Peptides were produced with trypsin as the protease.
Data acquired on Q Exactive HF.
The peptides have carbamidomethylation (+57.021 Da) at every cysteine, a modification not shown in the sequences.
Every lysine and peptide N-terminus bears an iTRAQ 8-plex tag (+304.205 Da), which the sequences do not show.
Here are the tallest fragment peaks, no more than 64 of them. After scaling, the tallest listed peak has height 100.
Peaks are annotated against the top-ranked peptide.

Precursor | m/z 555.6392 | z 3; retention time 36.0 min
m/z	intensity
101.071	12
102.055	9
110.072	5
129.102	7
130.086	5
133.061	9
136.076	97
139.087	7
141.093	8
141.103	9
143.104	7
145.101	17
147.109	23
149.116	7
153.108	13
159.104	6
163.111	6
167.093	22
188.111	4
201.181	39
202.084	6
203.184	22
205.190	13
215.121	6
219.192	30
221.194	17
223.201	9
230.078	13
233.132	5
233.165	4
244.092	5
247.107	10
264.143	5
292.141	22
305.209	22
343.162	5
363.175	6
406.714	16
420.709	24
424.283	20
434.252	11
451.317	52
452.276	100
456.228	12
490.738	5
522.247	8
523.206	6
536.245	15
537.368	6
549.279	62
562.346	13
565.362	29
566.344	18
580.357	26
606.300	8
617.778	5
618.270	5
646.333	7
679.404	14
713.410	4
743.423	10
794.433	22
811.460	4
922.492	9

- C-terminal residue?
  K (lysine).

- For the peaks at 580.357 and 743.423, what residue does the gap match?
  A residue mass of 163.063, that of tyrosine (Y), matches the observed gap of 163.066.

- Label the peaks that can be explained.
  451.317 -> y1 +K, 580.357 -> y2 +E, 743.423 -> y3 +Y, 452.276 -> b1 +F, 565.362 -> b2 +I, 679.404 -> b3 +N, 794.433 -> b4 +D, 922.492 -> b5 +Q, 562.346 -> y2-H2O, 424.283 -> a1, 537.368 -> a2, 343.162 -> internal-IND, 101.071 -> Imm-Q, 102.055 -> Imm-E, 136.076 -> Imm-Y, 305.209 -> intact tag

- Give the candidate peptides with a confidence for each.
  FINDQYEK
Chance of being right: 99%